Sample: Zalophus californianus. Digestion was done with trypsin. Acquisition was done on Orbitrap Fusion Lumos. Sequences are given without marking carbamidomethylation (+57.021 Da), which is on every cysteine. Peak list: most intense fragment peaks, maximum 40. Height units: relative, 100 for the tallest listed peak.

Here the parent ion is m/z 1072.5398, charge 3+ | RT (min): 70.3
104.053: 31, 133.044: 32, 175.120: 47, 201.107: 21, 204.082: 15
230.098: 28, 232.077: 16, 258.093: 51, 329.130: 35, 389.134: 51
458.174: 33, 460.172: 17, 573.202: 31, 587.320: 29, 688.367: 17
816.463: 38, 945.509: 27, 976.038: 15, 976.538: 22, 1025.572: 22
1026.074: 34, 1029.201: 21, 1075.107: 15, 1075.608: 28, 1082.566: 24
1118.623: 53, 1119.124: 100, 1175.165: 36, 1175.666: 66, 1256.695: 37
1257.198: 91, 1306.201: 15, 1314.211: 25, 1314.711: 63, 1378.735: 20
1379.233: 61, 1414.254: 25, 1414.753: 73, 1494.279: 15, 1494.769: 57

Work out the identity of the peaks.
175.120 y1 | 587.320 y5 | 688.367 y6 | 816.463 y7 | 945.509 y8 | 1082.566 y9 | 976.038 y16++ | 1025.572 y17++ | 1075.107 y18++ | 1118.623 y19++ | 1175.165 y20++ | 1256.695 y21++ | 1314.211 y22++ | 1378.735 y23++ | 1414.254 y24++ | 1494.279 y25++ | 389.134 b3 | 460.172 b4 | 201.107 a2 | 329.130 int PCA | 458.174 int PCAE | 573.202 int PCAED | 104.053 Imm-M | 133.044 Imm-C(cam) | 976.538 y16++ isotope | 1026.074 y17++ isotope | 1075.608 y18++ isotope | 1119.124 y19++ isotope | 1175.666 y20++ isotope | 1257.198 y21++ isotope | 1314.711 y22++ isotope | 1379.233 y23++ isotope | 1414.753 y24++ isotope

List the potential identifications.
MPCAEDYLSVVLNRLCVLHEKTPVSER
Probability correct: 99%
Could also be: -